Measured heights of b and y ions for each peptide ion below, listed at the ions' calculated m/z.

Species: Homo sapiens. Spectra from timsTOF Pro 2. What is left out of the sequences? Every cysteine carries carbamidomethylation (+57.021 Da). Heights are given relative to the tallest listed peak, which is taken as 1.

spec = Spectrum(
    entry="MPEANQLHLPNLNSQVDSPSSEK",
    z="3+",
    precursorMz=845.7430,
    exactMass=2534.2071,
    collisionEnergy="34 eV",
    mz_array=[517.758, 547.272, 566.284, 634.304, 749.331, 751.360, 807.902, 848.400, 1034.509, 1054.024, 1063.490, 1089.543, 1154.064, 1177.533, 1202.591, 1501.713],
    intensity_array=[0.55, 0.71, 0.78, 0.33, 0.61, 1.00, 0.43, 0.35, 0.41, 0.58, 0.39, 0.54, 0.59, 0.38, 0.58, 0.42],
    annotation=["b9^2+", "y5", "b10^2+", "y6", "y7", "y14^2+", "y15^2+", "y8", "b9", "y19^2+", "y10", "y20^2+", "y21^2+", "y11", "y22^2+", "y14"]
)

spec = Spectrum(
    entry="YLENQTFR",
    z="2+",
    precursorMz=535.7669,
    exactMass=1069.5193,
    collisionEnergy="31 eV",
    mz_array=[322.187, 423.235, 520.240, 551.294, 648.299, 665.337, 794.379, 907.463],
    intensity_array=[0.09, 0.58, 0.16, 0.41, 0.37, 0.50, 1.00, 0.54],
    annotation=["y2", "y3", "b4", "y4", "b5", "y5", "y6", "y7"]
)

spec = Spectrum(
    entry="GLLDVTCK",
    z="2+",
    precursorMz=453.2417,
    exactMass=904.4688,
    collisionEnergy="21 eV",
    mz_array=[284.197, 307.143, 399.224, 408.191, 498.292, 507.260, 622.286, 735.371, 759.371],
    intensity_array=[0.32, 0.28, 0.26, 0.25, 0.27, 0.20, 1.00, 0.53, 0.28],
    annotation=["b3", "y2", "b4", "y3", "b5", "y4", "y5", "y6", "b7"]
)

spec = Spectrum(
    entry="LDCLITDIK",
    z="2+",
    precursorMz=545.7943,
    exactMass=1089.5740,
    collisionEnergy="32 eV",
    mz_array=[260.197, 375.224, 389.149, 476.271, 589.356, 702.440, 831.392, 862.470, 977.497],
    intensity_array=[0.75, 0.79, 0.49, 0.82, 1.00, 0.50, 0.14, 0.44, 0.50],
    annotation=["y2", "y3", "b3", "y4", "y5", "y6", "b7", "y7", "y8"]
)

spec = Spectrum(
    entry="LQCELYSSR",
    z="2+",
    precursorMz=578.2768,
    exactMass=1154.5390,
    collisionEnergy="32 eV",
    mz_array=[349.183, 512.246, 625.330, 754.373, 914.404, 981.435, 1042.462],
    intensity_array=[0.38, 0.51, 0.48, 0.38, 1.00, 0.03, 0.15],
    annotation=["y3", "y4", "y5", "y6", "y7", "b8", "y8"]
)

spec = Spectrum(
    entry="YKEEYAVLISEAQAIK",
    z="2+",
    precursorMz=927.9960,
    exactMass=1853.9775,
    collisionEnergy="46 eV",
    mz_array=[292.166, 331.234, 421.208, 459.293, 530.330, 550.251, 659.372, 713.314, 746.404, 784.351, 859.488, 883.420, 972.572, 996.504, 1071.641, 1109.588, 1142.678, 1196.620, 1305.741, 1325.662, 1396.699],
    intensity_array=[0.31, 0.29, 0.28, 0.42, 0.37, 0.68, 0.36, 0.28, 0.57, 0.29, 0.70, 0.56, 1.00, 0.56, 0.49, 0.13, 0.31, 0.35, 0.06, 0.03, 0.17],
    annotation=["b2", "y3", "b3", "y4", "y5", "b4", "y6", "b5", "y7", "b6", "y8", "b7", "y9", "b8", "y10", "b9", "y11", "b10", "y12", "b11", "b12"]
)

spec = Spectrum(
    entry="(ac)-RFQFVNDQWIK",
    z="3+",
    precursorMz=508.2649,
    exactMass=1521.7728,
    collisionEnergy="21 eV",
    mz_array=[346.187, 402.206, 451.740, 474.246, 525.274, 589.304, 621.314, 689.362, 720.383, 803.405, 902.473, 1049.542, 1177.600],
    intensity_array=[0.46, 0.43, 0.53, 0.49, 0.79, 1.00, 0.63, 0.62, 0.36, 0.40, 0.52, 0.07, 0.19],
    annotation=["b2", "y6^2+", "y7^2+", "b3", "y8^2+", "y9^2+", "b4", "y5", "b5", "y6", "y7", "y8", "y9"]
)